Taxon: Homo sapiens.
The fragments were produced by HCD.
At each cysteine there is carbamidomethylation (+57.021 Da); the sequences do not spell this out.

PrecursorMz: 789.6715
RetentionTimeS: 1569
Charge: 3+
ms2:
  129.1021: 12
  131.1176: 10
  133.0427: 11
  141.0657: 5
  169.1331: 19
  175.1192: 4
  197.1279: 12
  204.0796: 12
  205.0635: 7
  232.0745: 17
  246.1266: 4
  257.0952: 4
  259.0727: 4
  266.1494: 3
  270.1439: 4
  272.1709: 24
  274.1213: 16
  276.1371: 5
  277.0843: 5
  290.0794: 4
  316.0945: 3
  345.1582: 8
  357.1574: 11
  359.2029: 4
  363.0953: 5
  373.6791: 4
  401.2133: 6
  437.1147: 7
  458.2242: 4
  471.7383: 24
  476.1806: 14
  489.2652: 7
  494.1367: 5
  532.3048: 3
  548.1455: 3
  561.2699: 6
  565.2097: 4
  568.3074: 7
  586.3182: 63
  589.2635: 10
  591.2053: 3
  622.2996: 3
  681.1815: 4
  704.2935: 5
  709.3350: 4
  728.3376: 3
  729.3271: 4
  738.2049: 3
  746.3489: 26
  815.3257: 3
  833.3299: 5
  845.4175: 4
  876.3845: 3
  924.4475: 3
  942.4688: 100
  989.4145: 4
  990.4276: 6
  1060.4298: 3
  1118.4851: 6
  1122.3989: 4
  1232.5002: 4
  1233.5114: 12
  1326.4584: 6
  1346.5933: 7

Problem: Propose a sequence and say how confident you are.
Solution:
1) LCSDIDECEM[Oxidation]GVPVCPPASSK - high

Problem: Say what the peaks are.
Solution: y1-H2O 129.10 | imm(C(cam)) 133.04 | int(VP-CO) 169.13 | int(VP) 197.13 | int(M[Oxidation]G) 205.06 | a2 246.13 | int(EM[Oxidation]-H2O) 259.07 | int(PPA) 266.15 | b2 274.12 | int(EM[Oxidation]) 277.08 | int(EC) 290.08 | int(PVC) 357.16 | int(CSD) 363.10 | y7++ 373.68 | int(CEM[Oxidation]) 437.11 | y9++ 471.74 | b4 476.18 | y5 489.27 | int(CEM[Oxidation]G) 494.14 | a5 561.27 | y6-H2O 568.31 | y6 586.32 | b5 589.26 | int(PVCPPA) 622.30 | b6 704.29 | y7-H2O 728.34 | y7-NH3 729.33 | y7 746.35 | b7-H2O 815.33 | b7 833.33 | y8 845.42 | y9 942.47 | b9 1122.40 | b11 1326.46

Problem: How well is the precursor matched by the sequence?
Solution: Theoretical m/z 789.6706; mass error +1.2 ppm.

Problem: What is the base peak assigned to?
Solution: m/z 942.4688 is labelled y9, which refers to the last 9 residues (PVCPPASSK), charge 1+.

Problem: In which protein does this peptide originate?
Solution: Pro-epidermal growth factor (EGF, P01133), residues 867 to 887.